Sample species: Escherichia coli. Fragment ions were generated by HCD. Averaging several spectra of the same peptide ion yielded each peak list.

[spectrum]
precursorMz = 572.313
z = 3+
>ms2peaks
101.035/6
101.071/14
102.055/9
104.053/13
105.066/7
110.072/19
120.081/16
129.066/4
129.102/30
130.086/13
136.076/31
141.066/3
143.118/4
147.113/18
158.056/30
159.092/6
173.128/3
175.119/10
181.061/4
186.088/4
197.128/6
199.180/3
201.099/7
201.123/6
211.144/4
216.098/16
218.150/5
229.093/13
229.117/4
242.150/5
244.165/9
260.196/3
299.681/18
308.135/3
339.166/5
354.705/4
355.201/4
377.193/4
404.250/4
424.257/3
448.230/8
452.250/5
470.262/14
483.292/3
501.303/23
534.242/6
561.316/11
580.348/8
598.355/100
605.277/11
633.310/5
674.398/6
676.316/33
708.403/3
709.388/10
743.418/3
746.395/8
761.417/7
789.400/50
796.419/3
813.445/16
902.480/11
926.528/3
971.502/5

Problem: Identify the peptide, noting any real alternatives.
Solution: (carb)-GGAPAHAALLSQPPGSLK
Estimated probability: 99%

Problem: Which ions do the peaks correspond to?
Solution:
147.113 → y1
260.196 → y2
404.250 → y4
501.303 → y5
598.355 → y6
299.681 → y6++
813.445 → y8
926.528 → y9
101.035 → b1
158.056 → b2
229.093 → b3
534.242 → b6
605.277 → b7
676.316 → b8
789.400 → b9
902.480 → b10
129.102 → y1-H2O
130.086 → y1-NH3
483.292 → y5-H2O
242.150 → y5-H2O++
580.348 → y6-H2O
708.403 → y7-H2O
709.388 → y7-NH3
354.705 → y7-H2O++
355.201 → y7-NH3++
796.419 → y8-NH3
308.135 → b4-H2O
971.502 → b11-H2O
201.099 → a3
129.066 → internal GA
173.128 → internal LS-CO
201.123 → internal LS
216.098 → internal SQ
339.166 → internal PPGS
377.193 → internal APAH
448.230 → internal PAHAA
452.250 → internal PPGSL
561.316 → internal PAHAAL
101.071 → immonium Q
110.072 → immonium H

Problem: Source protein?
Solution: Phosphoenolpyruvate carboxylase (ppc, P00864), residues 588 to 605.

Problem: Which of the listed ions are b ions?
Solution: b1, b2, b3, b6, b7, b8, b9 and b10.